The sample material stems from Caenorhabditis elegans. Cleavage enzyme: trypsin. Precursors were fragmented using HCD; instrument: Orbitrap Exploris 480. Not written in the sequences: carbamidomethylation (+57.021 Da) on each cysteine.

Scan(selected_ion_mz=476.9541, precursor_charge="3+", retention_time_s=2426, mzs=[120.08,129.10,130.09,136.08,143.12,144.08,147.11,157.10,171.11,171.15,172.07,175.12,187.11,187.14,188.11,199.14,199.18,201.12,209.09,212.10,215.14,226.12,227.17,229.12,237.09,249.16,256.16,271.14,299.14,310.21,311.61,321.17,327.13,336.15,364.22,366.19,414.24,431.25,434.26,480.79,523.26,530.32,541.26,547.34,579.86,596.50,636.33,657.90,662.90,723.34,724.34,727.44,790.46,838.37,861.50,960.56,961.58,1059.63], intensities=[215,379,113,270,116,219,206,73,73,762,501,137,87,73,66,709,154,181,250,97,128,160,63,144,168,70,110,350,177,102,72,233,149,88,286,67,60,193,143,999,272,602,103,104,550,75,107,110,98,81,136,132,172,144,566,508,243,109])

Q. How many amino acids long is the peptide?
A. Residue count: 14.

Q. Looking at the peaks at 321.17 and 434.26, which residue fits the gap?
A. The step is 113.09; leucine or isoleucine (L/I) has residue mass 113.08 and matches it.

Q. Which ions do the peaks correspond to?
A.
ion	m/z
y1	147.11
y3	321.17
y4	434.26
y5	547.34
y7	790.46
y8	861.50
y8++	431.25
y9++	480.79
y10	1059.63
y10++	530.32
y11++	579.86
y13++	657.90
b2	172.07
b3	271.14
y1-H2O	129.10
y1-NH3	130.09
a2	144.08
internal VA-CO	143.12
internal GV	157.10
internal VA	171.11
internal VV-CO	171.15
internal VV	199.14
internal LI-CO	199.18
internal IS	201.12
internal LI	227.17
internal GVV	256.16

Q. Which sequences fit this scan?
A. NGVVVVADKLISSK, confident

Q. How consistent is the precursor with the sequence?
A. Calculation gives m/z 476.9522, hence an error of +4.0 ppm.